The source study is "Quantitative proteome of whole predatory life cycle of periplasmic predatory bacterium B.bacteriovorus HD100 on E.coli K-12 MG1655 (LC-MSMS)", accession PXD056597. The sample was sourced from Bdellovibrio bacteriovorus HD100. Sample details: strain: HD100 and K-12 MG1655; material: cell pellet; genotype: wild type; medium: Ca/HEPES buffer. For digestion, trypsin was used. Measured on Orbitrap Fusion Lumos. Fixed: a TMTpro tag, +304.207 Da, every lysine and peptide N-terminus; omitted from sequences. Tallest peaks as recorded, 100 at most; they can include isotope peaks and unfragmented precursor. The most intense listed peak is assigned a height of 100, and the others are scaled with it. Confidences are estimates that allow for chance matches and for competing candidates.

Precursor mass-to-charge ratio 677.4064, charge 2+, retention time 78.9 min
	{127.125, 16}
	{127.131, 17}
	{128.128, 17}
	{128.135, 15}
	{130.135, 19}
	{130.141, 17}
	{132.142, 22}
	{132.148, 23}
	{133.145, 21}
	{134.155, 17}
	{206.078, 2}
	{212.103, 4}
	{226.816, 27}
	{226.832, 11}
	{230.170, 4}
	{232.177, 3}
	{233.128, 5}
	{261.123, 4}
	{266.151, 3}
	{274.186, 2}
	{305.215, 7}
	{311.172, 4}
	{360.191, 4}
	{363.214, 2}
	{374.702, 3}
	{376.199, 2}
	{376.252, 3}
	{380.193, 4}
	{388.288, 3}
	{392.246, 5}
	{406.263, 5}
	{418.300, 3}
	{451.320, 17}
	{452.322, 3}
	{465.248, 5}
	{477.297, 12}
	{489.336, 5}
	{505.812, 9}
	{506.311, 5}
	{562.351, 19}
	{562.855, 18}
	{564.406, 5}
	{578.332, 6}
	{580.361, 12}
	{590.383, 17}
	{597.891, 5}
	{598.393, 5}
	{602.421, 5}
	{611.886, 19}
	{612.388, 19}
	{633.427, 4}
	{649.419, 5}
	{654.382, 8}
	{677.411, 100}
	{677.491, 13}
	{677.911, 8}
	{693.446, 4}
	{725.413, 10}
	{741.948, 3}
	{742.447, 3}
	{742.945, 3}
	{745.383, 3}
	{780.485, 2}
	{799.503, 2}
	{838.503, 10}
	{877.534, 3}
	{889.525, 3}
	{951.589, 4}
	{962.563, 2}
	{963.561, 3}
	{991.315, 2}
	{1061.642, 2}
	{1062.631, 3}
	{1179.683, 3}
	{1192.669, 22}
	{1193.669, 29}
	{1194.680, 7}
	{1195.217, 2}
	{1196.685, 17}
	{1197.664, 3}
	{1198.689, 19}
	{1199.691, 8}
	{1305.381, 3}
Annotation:
799.50	y7+
962.56	y8+ +Y
392.25	b1+ +S
654.38	b3+ +YV
725.41	b4+ +A
838.50	b5+ +I
951.59	b6+ +L
1179.68	b8+ +ID
305.22	intact tag
127.13	tag reporter
127.13	tag reporter
128.13	tag reporter
128.14	tag reporter
130.14	tag reporter
130.14	tag reporter
132.14	tag reporter
132.15	tag reporter
133.15	tag reporter
134.16	tag reporter
Candidate sequences:
1) SYVAILIDR, probability 0.90
Chemical formula: C56[13C]7H105N13[15N]2O17 | Calculated mass: 1352.7988 Da | Cleavages seen: 7 of 8 | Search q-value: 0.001 | Protein: Uncharacterized protein (Bd3477, Q6MHR3) | Neutral mass: 1352.798 Da | Order not shown by the fragments: I7-D8